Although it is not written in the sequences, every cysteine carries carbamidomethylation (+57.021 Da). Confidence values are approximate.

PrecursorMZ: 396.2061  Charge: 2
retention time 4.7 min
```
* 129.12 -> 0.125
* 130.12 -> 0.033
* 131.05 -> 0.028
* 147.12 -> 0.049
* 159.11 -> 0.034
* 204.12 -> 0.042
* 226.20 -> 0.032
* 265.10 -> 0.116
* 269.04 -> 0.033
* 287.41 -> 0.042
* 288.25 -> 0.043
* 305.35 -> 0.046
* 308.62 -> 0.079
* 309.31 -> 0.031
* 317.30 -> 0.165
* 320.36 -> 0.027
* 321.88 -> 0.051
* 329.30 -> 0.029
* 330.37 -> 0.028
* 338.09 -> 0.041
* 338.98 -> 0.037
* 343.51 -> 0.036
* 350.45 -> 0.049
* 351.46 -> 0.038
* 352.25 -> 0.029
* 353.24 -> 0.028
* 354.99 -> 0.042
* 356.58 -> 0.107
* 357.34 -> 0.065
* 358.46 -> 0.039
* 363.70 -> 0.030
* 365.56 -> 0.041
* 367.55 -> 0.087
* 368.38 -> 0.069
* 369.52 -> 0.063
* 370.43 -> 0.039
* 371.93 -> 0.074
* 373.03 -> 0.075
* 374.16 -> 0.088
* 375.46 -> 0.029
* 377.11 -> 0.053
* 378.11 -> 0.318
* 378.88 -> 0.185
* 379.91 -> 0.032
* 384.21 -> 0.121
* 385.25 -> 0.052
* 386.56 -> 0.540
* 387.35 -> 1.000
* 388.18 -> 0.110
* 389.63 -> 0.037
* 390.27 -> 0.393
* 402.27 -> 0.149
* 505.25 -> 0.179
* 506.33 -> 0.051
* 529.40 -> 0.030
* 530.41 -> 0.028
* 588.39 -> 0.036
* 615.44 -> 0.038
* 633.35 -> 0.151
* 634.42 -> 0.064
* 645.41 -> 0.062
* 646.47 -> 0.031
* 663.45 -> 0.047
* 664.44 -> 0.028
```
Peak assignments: [(147.12, "y1"), (204.12, "y2"), (390.27, "y3"), (505.25, "y4"), (633.35, "y5"), (317.30, "y5^2"), (402.27, "b4"), (588.39, "b5"), (645.41, "b6"), (129.12, "y1-18"), (615.44, "y5-18"), (384.21, "b4-18"), (387.35, "p-18^2"), (506.33, "y4 isotope"), (634.42, "y5 isotope"), (646.47, "b6 isotope")]
ID: GTKDWGK
Chance of being right: 99%
Chemical formula: C35H54N10O11
Monoisotopic mass: 790.3974 Da
Error: +0.4 ppm
Share of listed intensity explained: 45%
Cleavages seen: 5 of 6
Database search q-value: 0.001
Order not fixed by the main ion series: G1-T2

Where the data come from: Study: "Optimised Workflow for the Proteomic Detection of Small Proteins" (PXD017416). The specimen is from Bacillus subtilis subsp. subtilis str. 168. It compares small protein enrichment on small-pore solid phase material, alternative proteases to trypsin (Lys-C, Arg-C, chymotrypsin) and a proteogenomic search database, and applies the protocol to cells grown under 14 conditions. The protein sample was treated with trypsin for digestion. Method used for fragmentation: CID. Expect fragment mass errors of up to 0.5 m/z.